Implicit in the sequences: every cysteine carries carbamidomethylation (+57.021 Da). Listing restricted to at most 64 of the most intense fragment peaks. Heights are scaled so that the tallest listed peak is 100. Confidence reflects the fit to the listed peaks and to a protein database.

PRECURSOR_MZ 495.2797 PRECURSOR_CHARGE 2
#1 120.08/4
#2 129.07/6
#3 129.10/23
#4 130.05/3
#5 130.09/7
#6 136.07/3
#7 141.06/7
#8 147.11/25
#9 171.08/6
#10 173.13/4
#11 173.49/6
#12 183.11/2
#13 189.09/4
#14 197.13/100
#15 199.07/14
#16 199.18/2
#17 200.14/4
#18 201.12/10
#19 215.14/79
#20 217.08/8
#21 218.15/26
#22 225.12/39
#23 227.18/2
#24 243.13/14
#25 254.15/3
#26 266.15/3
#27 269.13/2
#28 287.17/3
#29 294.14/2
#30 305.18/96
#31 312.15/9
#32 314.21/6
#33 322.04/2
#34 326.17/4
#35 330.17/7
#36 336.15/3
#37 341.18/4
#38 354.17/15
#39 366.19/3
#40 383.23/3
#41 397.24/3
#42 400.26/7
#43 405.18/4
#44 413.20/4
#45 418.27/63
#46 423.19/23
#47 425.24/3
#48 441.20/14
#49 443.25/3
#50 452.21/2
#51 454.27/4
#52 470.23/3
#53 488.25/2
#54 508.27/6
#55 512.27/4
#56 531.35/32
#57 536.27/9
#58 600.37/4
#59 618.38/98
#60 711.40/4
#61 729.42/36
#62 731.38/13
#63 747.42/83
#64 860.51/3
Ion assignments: 147.11 -> y1 +K | 218.15 -> y2 +A | 305.18 -> y3 +S | 418.27 -> y4 +L | 531.35 -> y5 +L | 618.38 -> y6 +S | 747.42 -> y7 +E | 860.51 -> y8 +L | 243.13 -> b2 +EL | 129.10 -> y1-H2O | 130.09 -> y1-NH3 | 200.14 -> y2-H2O | 201.12 -> y2-NH3 | 287.17 -> y3-H2O | 400.26 -> y4-H2O | 600.37 -> y6-H2O | 729.42 -> y7-H2O | 225.12 -> b2-H2O | 354.17 -> b3-H2O | 441.20 -> b4-H2O | 215.14 -> a2 | 189.09 -> internal-ES-CO | 199.07 -> internal-ES-H2O | 199.18 -> internal-LL-CO | 217.08 -> internal-ES | 227.18 -> internal-LL | 312.15 -> internal-LES-H2O | 314.21 -> internal-SLL | 330.17 -> internal-LES | 443.25 -> internal-LESL
Suggested sequence: ELESLLSAK 99%
Modified residues: none | Theoretical neutral mass: 988.5441 Da | Share of listed intensity explained: 74% | Backbone bonds with an ion: 8 of 8 | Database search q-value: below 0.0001 | Source protein: Guanylate-binding protein 5 (Gbp5, Q8CFB4) | Precursor neutral mass: 988.545 Da | Residues whose order the peaks leave open: none

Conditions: Organism: Mus musculus. Digested with trypsin. Run on Orbitrap Fusion Lumos, fragmented with HCD.